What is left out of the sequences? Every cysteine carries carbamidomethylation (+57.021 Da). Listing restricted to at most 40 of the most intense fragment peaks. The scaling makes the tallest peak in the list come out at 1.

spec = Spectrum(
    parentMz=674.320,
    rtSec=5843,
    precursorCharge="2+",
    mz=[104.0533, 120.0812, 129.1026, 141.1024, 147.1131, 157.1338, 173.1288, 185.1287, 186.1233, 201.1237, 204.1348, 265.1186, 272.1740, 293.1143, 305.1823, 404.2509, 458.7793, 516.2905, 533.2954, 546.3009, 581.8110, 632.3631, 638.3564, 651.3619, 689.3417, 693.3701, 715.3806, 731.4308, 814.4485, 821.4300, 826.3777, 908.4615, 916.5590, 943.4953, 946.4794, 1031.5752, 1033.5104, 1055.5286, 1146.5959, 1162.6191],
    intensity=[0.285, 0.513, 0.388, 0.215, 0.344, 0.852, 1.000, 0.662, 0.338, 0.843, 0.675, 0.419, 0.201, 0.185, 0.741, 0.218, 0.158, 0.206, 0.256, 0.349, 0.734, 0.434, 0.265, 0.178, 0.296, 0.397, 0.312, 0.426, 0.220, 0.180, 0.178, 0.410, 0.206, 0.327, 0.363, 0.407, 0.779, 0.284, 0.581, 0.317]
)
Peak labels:
ion	m/z
y5	546.30
y6	693.37
y7	821.43
y8	908.46
y9	1055.53
b2	293.11
a2	265.12
F immonium	120.08
Proposed peptides:
  EYFSQFGSVQR (firm)
PTMs: none
Chemical formula: C61H86N16O19
From protein: SRA stem-loop interacting RNA binding protein (SLIRP, A0A1D5NYU5)
Location: 33-43
Species: Gallus gallus

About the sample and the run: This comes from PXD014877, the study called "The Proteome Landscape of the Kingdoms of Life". Recorded for this sample: organism: Gallus gallus; fraction: high-pH fraction 7. Peptides were produced with trypsin as the protease. The measurements used Q Exactive as the mass spectrometer and HCD for fragmentation.